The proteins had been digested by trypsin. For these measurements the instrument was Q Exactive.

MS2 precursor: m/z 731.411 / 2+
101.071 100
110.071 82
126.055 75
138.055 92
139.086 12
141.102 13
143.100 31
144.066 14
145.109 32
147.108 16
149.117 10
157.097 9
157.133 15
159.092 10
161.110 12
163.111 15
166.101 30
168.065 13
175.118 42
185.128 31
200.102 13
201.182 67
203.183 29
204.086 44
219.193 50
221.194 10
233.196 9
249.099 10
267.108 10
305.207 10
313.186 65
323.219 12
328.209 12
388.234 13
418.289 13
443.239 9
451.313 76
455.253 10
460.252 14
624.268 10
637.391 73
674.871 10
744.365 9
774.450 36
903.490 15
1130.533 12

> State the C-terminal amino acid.
Lysine, symbol K.

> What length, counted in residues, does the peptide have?
9 residues.

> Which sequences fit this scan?
#1 LAQFVEHWK(+304.21) - 99%

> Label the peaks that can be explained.
451.313 [y1] | 637.391 [y2] | 774.450 [y3] | 903.490 [y4] | 674.871 [y8 2+] | 185.128 [b2] | 313.186 [b3] | 460.252 [b4] | 443.239 [y4-H2O 2+] | 157.133 [a2] | 101.071 [Imm-Q] | 110.071 [Imm-H] | 159.092 [Imm-W]

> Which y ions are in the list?
y1, y2, y3, y4 and y8.